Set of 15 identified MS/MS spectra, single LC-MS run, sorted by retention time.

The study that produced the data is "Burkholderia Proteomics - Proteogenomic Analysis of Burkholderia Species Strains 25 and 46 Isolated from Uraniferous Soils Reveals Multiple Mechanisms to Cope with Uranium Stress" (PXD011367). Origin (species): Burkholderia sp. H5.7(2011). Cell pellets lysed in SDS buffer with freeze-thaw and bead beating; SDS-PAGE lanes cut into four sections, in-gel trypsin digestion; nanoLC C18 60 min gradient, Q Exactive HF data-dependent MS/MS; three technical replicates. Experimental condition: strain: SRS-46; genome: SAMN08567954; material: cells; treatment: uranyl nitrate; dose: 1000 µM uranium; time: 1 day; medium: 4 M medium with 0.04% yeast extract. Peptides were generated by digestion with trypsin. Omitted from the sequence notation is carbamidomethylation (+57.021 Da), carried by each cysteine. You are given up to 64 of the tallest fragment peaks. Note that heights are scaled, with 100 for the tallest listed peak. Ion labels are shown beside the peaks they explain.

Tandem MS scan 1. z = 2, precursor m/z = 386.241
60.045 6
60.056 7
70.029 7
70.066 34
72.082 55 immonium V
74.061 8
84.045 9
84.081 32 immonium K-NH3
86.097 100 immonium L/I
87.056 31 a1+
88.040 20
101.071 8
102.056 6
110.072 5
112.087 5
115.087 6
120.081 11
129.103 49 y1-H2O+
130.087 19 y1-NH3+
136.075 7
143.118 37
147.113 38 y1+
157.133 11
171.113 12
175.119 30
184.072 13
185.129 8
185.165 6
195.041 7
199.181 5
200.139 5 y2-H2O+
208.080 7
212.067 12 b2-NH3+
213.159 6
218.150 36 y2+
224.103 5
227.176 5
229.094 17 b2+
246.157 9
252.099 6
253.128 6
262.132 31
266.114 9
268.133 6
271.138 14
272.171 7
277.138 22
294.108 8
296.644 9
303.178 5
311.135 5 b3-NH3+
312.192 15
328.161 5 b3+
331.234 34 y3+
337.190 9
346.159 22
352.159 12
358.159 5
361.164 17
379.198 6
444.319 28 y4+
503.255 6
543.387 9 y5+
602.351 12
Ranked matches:
  NNVILAK (confident)

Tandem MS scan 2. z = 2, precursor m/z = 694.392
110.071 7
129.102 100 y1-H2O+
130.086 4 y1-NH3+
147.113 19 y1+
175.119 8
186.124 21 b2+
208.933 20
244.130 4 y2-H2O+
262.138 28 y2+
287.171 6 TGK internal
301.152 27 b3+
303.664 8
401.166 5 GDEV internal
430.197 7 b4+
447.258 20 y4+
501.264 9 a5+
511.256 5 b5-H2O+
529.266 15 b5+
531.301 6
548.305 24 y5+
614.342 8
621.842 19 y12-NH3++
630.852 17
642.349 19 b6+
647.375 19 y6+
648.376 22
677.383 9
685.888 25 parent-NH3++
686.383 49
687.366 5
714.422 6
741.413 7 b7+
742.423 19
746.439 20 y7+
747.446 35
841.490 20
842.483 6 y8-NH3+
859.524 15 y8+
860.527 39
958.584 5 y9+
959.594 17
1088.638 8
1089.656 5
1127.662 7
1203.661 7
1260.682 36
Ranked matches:
  KGDEVIVVTGKDK (confident)

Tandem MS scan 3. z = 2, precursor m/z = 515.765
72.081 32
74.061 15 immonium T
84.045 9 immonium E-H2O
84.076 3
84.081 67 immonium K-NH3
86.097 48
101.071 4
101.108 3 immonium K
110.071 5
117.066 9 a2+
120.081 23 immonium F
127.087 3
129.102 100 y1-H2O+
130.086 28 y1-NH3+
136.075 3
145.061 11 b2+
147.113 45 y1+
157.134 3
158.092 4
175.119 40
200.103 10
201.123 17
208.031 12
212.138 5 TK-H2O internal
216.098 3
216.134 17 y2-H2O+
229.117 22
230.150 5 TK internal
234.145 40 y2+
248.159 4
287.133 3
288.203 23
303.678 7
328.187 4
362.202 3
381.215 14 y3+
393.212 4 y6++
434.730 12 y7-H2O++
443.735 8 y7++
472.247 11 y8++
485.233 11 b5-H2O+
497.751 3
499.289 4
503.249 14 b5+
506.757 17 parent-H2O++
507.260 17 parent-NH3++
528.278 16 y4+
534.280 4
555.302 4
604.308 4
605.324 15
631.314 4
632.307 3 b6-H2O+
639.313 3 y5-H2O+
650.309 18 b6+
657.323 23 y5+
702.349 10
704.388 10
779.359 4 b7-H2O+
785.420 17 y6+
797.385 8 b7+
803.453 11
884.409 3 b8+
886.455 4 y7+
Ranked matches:
  SGTKEFFSK (confident)

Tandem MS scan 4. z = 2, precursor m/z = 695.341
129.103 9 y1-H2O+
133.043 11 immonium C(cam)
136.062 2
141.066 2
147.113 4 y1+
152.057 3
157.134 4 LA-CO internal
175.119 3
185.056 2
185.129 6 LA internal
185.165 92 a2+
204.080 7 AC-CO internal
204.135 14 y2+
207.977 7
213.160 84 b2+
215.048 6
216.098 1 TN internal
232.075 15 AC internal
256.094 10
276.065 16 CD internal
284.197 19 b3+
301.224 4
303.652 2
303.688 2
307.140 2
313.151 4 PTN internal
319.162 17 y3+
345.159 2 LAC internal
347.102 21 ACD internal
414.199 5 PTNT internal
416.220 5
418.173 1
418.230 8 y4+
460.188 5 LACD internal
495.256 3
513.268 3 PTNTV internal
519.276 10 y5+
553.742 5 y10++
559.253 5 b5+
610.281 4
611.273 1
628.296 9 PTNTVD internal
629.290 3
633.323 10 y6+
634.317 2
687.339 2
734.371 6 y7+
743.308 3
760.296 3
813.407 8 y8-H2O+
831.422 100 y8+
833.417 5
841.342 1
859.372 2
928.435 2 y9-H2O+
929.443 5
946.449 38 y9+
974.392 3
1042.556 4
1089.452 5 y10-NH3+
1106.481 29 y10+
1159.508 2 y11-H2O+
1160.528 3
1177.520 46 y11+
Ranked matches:
  VLACDPTNTVDGK (confident)

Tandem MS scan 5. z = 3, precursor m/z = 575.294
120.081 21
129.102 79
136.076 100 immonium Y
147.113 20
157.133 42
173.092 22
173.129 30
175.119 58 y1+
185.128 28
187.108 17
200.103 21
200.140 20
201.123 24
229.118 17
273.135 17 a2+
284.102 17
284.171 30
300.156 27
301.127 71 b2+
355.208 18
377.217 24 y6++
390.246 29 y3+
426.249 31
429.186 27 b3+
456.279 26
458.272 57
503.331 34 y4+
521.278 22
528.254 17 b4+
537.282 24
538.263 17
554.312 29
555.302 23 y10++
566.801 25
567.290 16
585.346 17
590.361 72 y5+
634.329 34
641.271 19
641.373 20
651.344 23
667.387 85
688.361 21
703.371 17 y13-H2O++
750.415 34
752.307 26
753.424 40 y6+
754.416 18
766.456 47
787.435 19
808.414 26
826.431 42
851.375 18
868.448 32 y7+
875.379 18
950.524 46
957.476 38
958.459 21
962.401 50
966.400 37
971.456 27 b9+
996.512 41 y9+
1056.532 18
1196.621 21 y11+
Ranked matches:
  YHQVSLGADYSLSKR (probable)
Probably mixed in: AQTVVLAEYR/2 at m/z 575.32, with 200.103: b2+, 538.263: y4+, 651.344: y5+, 750.415: y6+, 950.524: y8+

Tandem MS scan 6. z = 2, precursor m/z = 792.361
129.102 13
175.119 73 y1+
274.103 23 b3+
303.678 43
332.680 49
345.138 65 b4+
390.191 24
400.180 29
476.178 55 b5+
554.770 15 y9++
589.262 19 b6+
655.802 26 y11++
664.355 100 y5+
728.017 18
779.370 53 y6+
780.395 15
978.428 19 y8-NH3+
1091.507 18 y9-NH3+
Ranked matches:
  SGEAMITDDFGRER (confident)

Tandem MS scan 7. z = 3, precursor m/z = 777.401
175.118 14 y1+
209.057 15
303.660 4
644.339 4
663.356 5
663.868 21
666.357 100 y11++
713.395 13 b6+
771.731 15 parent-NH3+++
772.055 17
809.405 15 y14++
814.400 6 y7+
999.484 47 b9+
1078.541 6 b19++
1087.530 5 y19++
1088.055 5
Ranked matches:
  RVQITDNGDTRFIPGEQVER (probable)

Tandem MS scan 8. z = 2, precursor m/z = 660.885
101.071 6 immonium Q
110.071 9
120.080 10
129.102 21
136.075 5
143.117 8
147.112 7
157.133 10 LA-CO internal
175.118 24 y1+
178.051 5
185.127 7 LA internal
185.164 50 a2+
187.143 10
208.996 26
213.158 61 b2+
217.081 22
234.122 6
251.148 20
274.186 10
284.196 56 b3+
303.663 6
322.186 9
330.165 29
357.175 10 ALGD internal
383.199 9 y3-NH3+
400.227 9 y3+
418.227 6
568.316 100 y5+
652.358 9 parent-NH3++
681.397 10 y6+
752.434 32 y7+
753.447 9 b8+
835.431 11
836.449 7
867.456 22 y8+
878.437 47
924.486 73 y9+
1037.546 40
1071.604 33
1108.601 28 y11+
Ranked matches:
  VLALGDALPAPQR (confident)

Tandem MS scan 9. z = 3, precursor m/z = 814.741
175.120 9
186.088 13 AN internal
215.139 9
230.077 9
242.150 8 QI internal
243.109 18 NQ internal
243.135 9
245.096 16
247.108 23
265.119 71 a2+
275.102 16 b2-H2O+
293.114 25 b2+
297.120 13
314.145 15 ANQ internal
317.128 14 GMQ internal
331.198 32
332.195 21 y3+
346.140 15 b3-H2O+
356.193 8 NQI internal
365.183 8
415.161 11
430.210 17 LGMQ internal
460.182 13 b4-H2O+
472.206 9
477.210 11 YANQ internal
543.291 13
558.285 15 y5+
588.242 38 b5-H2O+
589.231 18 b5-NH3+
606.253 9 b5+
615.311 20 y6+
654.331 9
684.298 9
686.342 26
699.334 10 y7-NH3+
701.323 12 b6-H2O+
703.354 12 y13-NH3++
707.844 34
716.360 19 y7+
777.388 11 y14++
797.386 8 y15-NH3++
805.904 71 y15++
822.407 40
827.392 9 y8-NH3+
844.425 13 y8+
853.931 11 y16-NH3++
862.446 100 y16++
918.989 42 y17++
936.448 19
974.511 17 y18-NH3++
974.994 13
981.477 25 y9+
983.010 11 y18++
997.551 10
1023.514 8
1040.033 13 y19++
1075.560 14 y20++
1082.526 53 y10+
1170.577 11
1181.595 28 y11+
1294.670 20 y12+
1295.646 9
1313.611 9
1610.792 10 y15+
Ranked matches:
  EYANQILGMQLVTHQTGPEGQK (confident)

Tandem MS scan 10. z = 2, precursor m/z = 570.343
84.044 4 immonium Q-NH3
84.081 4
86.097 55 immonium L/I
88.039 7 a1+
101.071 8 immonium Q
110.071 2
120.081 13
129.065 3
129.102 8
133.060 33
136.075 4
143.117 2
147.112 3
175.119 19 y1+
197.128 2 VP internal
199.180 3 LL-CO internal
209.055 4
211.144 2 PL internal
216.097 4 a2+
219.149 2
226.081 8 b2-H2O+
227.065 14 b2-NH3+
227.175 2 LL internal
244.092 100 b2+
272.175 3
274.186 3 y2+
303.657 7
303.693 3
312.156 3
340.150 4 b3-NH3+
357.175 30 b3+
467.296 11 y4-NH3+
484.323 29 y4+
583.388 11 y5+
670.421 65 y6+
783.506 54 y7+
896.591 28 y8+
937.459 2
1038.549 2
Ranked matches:
  DQLLSVPLVR (confident)

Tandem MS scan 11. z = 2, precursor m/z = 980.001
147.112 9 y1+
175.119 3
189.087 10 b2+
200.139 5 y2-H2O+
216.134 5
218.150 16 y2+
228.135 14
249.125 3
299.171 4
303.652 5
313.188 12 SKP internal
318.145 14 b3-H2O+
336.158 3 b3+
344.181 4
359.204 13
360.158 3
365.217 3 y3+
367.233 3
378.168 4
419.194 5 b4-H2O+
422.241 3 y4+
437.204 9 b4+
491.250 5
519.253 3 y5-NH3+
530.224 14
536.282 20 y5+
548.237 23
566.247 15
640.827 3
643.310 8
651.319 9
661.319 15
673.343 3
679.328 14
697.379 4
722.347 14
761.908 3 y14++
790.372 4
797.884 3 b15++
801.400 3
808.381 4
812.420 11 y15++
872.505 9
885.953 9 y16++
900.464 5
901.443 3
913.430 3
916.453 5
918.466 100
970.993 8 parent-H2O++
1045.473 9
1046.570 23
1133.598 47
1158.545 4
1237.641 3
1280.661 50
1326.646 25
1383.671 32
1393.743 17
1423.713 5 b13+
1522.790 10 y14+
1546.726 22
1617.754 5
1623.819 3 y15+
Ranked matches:
  STFTDLFSKPVAENGFAK (probable)

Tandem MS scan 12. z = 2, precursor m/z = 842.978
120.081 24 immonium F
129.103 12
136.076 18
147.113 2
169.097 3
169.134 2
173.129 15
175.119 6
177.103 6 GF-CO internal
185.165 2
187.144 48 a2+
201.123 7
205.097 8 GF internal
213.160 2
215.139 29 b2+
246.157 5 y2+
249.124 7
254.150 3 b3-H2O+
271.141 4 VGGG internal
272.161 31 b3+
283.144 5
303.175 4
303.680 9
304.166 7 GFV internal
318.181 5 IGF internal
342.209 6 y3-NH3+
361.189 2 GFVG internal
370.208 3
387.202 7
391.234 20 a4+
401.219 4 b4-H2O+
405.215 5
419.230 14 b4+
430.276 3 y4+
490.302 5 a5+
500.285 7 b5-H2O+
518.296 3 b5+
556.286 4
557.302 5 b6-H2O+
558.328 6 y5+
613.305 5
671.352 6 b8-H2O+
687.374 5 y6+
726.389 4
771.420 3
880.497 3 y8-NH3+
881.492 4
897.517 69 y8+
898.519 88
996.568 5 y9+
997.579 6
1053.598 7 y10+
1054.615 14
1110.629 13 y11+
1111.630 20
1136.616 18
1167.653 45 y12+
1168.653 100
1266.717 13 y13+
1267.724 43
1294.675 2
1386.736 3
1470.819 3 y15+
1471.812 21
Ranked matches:
  TIGFVGGGVPIEQALRA (confident)

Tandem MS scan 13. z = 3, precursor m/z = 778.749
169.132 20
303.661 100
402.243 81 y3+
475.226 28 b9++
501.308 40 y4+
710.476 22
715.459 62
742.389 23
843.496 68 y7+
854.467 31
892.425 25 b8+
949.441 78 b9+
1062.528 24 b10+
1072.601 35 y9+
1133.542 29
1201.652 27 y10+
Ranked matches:
  HAGTPWELGLAETQQTLVLNR (probable)

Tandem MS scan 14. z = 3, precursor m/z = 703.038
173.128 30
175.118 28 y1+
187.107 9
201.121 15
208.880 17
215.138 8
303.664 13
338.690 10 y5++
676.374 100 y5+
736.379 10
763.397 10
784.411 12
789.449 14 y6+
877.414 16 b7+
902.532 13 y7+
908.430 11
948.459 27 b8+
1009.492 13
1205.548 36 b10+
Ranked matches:
  RVFIMDDAEQLLPQYLR (probable)

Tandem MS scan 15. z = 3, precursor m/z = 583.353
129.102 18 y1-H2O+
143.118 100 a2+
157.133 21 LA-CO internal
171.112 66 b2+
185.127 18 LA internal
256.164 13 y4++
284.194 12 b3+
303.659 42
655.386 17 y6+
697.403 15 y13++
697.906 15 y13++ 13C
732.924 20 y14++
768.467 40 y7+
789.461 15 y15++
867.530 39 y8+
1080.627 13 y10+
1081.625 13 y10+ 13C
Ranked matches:
  AVLAALENVVLGSVHKK (probable)